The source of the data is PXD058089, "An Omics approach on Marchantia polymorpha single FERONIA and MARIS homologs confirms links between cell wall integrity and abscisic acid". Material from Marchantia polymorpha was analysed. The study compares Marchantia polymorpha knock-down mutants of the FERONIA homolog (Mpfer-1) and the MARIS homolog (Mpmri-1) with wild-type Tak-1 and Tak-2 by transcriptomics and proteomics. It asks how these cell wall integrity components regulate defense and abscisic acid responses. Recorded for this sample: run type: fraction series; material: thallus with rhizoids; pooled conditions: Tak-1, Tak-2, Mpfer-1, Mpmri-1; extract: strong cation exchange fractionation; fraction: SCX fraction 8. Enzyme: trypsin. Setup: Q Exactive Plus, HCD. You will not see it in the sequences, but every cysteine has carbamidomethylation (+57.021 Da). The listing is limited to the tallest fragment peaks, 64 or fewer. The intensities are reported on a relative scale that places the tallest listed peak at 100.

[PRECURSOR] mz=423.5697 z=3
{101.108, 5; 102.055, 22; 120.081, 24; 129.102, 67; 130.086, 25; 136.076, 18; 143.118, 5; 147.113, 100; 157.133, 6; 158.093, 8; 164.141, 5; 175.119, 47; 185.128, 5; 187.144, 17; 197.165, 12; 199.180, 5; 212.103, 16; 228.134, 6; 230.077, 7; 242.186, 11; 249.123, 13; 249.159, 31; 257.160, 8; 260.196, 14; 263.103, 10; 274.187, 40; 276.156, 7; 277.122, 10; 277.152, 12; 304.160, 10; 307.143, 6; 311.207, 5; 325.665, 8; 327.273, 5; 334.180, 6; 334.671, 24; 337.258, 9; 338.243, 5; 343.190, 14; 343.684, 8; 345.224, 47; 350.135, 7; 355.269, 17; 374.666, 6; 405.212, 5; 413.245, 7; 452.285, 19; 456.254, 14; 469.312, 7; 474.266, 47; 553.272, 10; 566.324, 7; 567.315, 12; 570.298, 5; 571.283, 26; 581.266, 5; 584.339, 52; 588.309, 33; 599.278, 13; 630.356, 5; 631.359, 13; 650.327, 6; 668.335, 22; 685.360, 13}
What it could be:
1) KLINDPNEAVR (very high)
Precursor error: -0.9 ppm | Taxon: Marchantia polymorpha | Neutral mass: 1267.687 Da | Stretches of unproven order: K1-L2
Matched peaks: 101.108 (a1); 102.055 (E immonium); 158.093 (y1-17); 175.119 (y1); 212.103 (int PN); 228.134 (int IN); 230.077 (int ND); 242.186 (b2); 257.160 (y2-17); 274.187 (y2); 327.273 (a3); 334.180 (y6-18^2+); 334.671 (y6-17^2+); 337.258 (b3-18); 338.243 (b3-17); 345.224 (y3); 355.269 (b3); 452.285 (b4-17); 456.254 (y4-18); 469.312 (b4); 474.266 (y4); 566.324 (b5-18); 567.315 (b5-17); 570.298 (y5-18); 571.283 (y5-17); 584.339 (b5); 588.309 (y5); 668.335 (y6-17); 685.360 (y6)